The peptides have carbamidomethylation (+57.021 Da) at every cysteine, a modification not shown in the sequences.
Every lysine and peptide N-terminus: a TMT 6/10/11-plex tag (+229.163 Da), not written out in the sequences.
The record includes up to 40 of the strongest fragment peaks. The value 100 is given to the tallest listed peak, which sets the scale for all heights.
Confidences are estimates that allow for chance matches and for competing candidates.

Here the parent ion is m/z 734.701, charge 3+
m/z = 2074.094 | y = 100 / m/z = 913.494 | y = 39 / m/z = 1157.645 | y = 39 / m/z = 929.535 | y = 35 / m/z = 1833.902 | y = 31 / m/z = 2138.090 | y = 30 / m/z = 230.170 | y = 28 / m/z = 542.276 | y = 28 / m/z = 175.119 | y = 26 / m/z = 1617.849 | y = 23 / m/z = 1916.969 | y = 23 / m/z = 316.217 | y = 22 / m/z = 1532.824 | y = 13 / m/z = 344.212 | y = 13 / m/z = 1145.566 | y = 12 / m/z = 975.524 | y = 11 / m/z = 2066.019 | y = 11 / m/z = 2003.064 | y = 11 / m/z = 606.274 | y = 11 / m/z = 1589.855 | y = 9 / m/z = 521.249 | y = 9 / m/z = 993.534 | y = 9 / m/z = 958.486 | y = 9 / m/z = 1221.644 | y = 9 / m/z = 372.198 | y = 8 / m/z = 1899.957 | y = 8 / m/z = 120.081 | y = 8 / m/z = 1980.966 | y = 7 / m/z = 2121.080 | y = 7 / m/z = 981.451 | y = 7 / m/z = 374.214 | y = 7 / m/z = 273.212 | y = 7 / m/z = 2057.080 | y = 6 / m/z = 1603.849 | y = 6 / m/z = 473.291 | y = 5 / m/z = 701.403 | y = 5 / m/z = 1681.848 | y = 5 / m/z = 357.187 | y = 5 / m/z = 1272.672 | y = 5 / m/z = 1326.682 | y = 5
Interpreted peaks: y1 = 175.119 | y3 = 374.214 | y4 = 521.249 | y6 = 993.534 | y8 = 1221.644 | b1 = 344.212 | b3 = 606.274 | b6 = 981.451 | b10 = 1681.848 | y3-NH3 = 357.187 | y6-CH4SO = 929.535 | y6-H2O = 975.524 | y8-CH4SO = 1157.645 | y9-CH4SO = 1272.672 | y11-CH4SO = 1532.824 | b3-CH4SO = 542.276 | b8-CH4SO = 1145.566 | b10-CH4SO = 1617.849 | a1 = 316.217 | internal DIDK = 701.403 | immonium F = 120.081 | cleaved tag = 230.170
Best match: NM(+15.99)DFLDIDKDM(+15.99)AQR, almost certain
Chemical formula: C87[13C]8H154N22[15N]2O31S2 | Intensity explained: 51% | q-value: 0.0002 | Stretches of unproven order: M2-D3, F4-D6, I7-D8, K9-D10, A12-Q13

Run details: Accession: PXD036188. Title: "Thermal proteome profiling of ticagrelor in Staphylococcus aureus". Material from Staphylococcus aureus was analysed. Enzyme: trypsin. Acquisition instrument: Q Exactive.